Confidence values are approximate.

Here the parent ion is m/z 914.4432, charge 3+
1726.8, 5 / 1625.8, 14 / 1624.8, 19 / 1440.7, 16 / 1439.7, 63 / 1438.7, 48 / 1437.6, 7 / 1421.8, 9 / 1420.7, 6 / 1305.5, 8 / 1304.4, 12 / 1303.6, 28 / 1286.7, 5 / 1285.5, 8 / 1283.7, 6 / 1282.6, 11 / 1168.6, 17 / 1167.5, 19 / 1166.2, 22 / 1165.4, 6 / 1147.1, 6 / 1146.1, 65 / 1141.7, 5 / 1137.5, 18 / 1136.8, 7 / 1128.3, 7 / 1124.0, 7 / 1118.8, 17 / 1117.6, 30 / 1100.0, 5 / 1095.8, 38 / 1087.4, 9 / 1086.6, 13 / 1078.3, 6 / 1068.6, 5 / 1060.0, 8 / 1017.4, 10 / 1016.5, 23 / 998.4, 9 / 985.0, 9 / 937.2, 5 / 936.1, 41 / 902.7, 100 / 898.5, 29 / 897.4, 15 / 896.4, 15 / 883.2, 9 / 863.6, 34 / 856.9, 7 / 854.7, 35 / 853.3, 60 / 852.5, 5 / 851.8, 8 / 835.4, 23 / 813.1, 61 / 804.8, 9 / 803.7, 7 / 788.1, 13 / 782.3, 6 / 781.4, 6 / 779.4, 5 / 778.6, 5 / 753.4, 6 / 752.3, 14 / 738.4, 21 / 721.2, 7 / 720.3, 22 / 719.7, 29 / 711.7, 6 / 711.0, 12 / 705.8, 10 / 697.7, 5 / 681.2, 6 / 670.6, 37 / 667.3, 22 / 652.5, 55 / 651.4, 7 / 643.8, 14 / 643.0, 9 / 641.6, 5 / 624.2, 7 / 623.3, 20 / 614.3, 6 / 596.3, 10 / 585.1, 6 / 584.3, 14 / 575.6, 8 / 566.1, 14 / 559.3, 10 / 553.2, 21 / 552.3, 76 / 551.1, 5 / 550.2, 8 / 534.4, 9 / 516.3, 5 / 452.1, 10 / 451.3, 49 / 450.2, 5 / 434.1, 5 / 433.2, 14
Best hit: [+304.2071]-QYANDN[+0.9840]GVDGVWTYDDATK[+304.2071]
P(correct): 85%
Not ruled out: [+304.2071]-QYAN[+0.9840]DNGVDGVWTYDDATK[+304.2071], probability 10%
Positional isomers that this scan does not fully resolve.
Calculated mass: 2740.3113 Da
Cleavages seen: 17 of 18
Protein match: Immunoglobulin G-binding protein G (spg, P06654)
Protein's organism: Streptococcus sp.
Precursor neutral mass: 2740.308 Da
Annotation for the leading candidate: 433.2 is b1, 451.3 is y1, 452.1 is y1 isotope, 552.3 is y2, 553.2 is y2 isotope, 559.3 is y7++, 596.3 is b2, 623.3 is y3, 624.2 is y3 isotope, 652.5 is y8++, 667.3 is b3, 670.6 is b10++, 711.0 is b11-H2O++, 719.7 is b11++, 738.4 is y4, 781.4 is b4, 788.1 is y11++, 813.1 is b12++, 835.4 is y5-H2O, 853.3 is y5, 854.7 is b13-H2O++, 856.9 is y13-H2O++, 863.6 is b13++, 896.4 is b5, 936.1 is b14-H2O++, 998.4 is y6-H2O, 1016.5 is y6, 1017.4 is y6 isotope, 1060.0 is b16++, 1068.6 is b7, 1086.6 is b17-H2O++, 1095.8 is b17++, 1117.6 is y7, 1118.8 is y7 isotope, 1146.1 is b18++, 1167.5 is b8, 1168.6 is b8 isotope, 1282.6 is b9, 1283.7 is b9 isotope, 1285.5 is y8-H2O, 1303.6 is y8, 1304.4 is y8 isotope, 1420.7 is b11-H2O, 1438.7 is b11, 1624.8 is b12, 1625.8 is b12 isotope

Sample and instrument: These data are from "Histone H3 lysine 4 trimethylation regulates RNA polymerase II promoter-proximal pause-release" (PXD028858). The sample analysed here came from Mus musculus. Sample conditions: strain: E14 embryonic stem cells, DPY30-mAID; material: cells; extract: immunoprecipitate; mixed conditions: vehicle (DMSO) 0 h and auxin 8 h; anti-RNA polymerase II and IgG control pull-downs. Cleavage enzyme: trypsin. Acquisition details: instrument Orbitrap Fusion Lumos, fragmentation CID. Fragment m/z values are accurate only to about 0.5.